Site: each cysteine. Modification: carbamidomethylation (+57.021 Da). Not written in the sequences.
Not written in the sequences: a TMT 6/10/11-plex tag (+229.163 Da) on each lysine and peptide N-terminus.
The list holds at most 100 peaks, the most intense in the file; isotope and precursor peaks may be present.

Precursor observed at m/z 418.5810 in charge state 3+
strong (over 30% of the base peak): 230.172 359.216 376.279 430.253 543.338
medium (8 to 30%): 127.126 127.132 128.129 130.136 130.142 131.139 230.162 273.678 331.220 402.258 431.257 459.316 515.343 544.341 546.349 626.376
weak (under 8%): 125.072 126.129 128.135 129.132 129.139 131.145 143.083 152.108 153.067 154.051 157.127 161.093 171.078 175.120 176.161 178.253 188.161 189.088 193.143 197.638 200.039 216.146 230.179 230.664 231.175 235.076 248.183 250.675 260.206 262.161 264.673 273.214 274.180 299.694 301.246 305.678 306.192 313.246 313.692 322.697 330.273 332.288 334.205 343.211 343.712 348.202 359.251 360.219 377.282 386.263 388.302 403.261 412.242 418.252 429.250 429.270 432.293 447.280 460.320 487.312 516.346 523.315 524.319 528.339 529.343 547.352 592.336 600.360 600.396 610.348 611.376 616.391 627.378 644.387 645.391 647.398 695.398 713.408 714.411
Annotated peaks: 126.129 -> tag reporter; 127.126 -> tag reporter; 127.132 -> tag reporter; 128.129 -> tag reporter; 128.135 -> tag reporter; 129.132 -> tag reporter; 129.139 -> tag reporter; 130.136 -> tag reporter; 130.142 -> tag reporter; 131.139 -> tag reporter; 131.145 -> tag reporter; 161.093 -> TS-CO internal; 171.078 -> TS-H2O internal; 189.088 -> TS internal; 230.162 -> y2-CH4SO++; 230.172 -> cleaved tag; 230.664 -> y2-CH4SO++ isotope; 231.175 -> cleaved tag isotope; 235.076 -> SM(ox) internal; 262.161 -> y2++; 273.678 -> y3-CH4SO++; 274.180 -> y3-CH4SO++ isotope; 305.678 -> y3++; 331.220 -> a1; 359.216 -> b1; 359.251 -> y1-NH3; 360.219 -> b1 isotope; 376.279 -> y1; 377.282 -> y1 isotope; 402.258 -> a2; 403.261 -> a2 isotope; 412.242 -> b2-H2O; 430.253 -> b2; 431.257 -> b2 isotope; 459.316 -> y2-CH4SO; 460.320 -> y2-CH4SO isotope; 515.343 -> a3; 516.346 -> a3 isotope; 523.315 -> y2; 524.319 -> y2 isotope; 543.338 -> b3; 544.341 -> b3 isotope; 546.349 -> y3-CH4SO; 547.352 -> y3-CH4SO isotope; 592.336 -> y3-H2O; 610.348 -> y3; 616.391 -> a4; 626.376 -> b4-H2O; 627.378 -> b4-H2O isotope; 644.387 -> b4; 645.391 -> b4 isotope; 647.398 -> y4-CH4SO; 713.408 -> b5-H2O; 714.411 -> b5-H2O isotope
Top candidate: EALTSM(ox)K
Estimated probability: 0.99
Modifications: oxidation on M6 | Molecular formula: C48[13C]8H98N10[15N]2O17S | Monoisotopic mass: 1252.7103 Da | Mass error: +8.7 ppm | Explained intensity: 85% | Organism: Desulfitobacterium hafniense

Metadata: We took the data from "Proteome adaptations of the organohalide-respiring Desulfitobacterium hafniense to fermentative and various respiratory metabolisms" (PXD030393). The sample was prepared from Desulfitobacterium hafniense DCB-2. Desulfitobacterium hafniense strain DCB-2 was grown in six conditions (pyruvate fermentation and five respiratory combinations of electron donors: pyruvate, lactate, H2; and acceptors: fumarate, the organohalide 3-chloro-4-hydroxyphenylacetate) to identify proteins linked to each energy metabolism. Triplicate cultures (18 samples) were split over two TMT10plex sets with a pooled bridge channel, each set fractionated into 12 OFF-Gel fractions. The proteins were cleaved with trypsin. Note that the data were acquired on Orbitrap Fusion Lumos with HCD fragmentation.